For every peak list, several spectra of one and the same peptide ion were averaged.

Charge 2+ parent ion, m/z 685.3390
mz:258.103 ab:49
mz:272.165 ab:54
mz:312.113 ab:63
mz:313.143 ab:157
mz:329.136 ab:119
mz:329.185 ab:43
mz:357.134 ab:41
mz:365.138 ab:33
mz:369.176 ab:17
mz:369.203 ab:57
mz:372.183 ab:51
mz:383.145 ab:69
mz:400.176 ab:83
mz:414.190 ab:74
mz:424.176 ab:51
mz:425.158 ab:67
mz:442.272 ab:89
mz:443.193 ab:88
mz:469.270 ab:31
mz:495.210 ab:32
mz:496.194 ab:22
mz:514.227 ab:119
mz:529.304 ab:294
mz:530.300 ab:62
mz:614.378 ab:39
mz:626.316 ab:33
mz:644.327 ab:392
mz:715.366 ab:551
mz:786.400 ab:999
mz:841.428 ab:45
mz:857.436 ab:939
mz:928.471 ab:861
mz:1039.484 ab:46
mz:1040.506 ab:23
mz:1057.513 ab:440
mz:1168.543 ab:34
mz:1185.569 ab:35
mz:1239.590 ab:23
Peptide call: [Acetyl]-AAQEAAAADSLGPR
ID confidence: 99%
Chemical formula: C56H92N18O22
Monoisotopic mass: 1368.6634 Da
Matched intensity: 87%
Residues whose order the peaks leave open: A1-A2, P13-R14
Fragment assignments: [(258.103, "int(QE)"), (272.165, "y2"), (313.143, "b3"), (329.136, "int(AQE)"), (329.185, "y3"), (400.176, "int(AQEA)"), (424.176, "b4-H2O"), (425.158, "b4-NH3"), (442.272, "y4"), (495.210, "b5-H2O"), (496.194, "b5-NH3"), (529.304, "y5"), (530.300, "y5 M+1"), (626.316, "y6-H2O"), (644.327, "y6"), (715.366, "y7"), (786.400, "y8"), (857.436, "y9"), (928.471, "y10"), (1057.513, "y11"), (1168.543, "y12-NH3"), (1185.569, "y12"), (1239.590, "y13-NH3")]

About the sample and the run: Species sampled: Zea mays. Spectra were acquired by CID fragmentation.